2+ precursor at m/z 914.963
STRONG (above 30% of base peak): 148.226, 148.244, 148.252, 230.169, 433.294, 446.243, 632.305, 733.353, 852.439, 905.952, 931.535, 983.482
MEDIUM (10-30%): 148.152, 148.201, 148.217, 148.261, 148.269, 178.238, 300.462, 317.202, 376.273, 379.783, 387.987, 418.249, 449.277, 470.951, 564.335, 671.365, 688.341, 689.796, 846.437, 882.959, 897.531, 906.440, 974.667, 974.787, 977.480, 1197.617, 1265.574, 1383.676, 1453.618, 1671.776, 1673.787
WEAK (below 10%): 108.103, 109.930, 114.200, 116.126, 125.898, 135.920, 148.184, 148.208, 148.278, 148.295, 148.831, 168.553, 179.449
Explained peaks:
376.27	y1 +K(+229.16)
433.29	y2 +G
564.34	y3 +M
852.44	y6 +SSN
983.48	y7 +M
1197.62	y9 +TI
1383.68	y11 +GE
317.20	b1 +(+229.16)-S
446.24	b2 +E
632.31	b4 +GE
733.35	b5 +T
846.44	b6 +I
977.48	b7 +M
1265.57	b10 +SSN
418.25	a2
905.95	precursor-H2O²⁺
906.44	precursor-NH3²⁺
230.17	whole tag
Call: (+229.16)-SEGETIMSSNMGK(+229.16) (near certain)
Elemental formula: C69[13C]8H131N17[15N]2O27S2
Intensity explained: 46%
Cleavages seen: 9 of 12
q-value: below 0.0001
Protein: Coatomer subunit delta (ARCN1, A0ABI8ACA0)
Location: 221-233
Measured neutral mass: 1827.911 Da

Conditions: Sampled organism(s): Felis catus. The sample: material: kidney cortex. Peptides were generated by digestion with trypsin. The mass spectrometer was Orbitrap Fusion Lumos.